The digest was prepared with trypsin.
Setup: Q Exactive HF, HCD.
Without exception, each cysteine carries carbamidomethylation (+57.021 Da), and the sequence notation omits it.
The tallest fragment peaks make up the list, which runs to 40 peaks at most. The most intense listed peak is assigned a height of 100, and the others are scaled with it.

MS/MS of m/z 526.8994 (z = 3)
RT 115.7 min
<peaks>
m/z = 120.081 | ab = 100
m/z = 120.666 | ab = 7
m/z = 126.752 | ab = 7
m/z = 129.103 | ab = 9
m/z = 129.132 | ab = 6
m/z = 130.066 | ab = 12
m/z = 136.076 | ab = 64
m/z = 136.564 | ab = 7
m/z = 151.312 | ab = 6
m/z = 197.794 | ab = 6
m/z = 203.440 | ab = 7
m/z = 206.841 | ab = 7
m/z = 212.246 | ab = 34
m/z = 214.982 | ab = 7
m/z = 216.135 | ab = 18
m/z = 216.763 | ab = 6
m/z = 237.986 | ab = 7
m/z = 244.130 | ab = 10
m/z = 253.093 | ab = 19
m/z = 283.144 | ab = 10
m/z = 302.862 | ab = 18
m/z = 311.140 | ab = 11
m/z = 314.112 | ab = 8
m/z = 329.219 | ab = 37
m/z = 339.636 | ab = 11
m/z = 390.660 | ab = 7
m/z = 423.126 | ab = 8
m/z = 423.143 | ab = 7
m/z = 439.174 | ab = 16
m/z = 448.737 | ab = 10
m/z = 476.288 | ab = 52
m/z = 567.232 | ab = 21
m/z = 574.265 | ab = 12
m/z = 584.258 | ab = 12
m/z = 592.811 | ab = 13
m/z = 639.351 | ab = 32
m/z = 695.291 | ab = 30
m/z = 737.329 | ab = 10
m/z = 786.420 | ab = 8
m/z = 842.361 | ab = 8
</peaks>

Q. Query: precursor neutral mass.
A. 1577.676 Da; that is (m/z − 1.00728) times 3.

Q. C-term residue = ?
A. Lysine (K).

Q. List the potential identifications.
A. DHWQQFYFLS[+79.9663]K [99%]

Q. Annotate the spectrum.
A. 120.081 imm(F) | 129.103 y1-H2O | 136.076 imm(Y) | 216.135 y2-H3PO4 | 253.093 b2 | 283.144 int(FY-CO) | 311.140 int(FY) | 314.112 y2 | 329.219 y3-H3PO4 | 339.636 b5-NH3 2+ | 439.174 b3 | 476.288 y4-H3PO4 | 567.232 b4 | 574.265 y4 | 639.351 y5-H3PO4 | 695.291 b5 | 737.329 y5 | 786.420 y6-H3PO4 | 842.361 b6

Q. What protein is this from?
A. F-box only protein 2 (FBXO2, Q9UK22), residues 108 to 118.

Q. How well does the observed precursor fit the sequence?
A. The theoretical m/z is 526.8974, which gives an error of +3.8 ppm.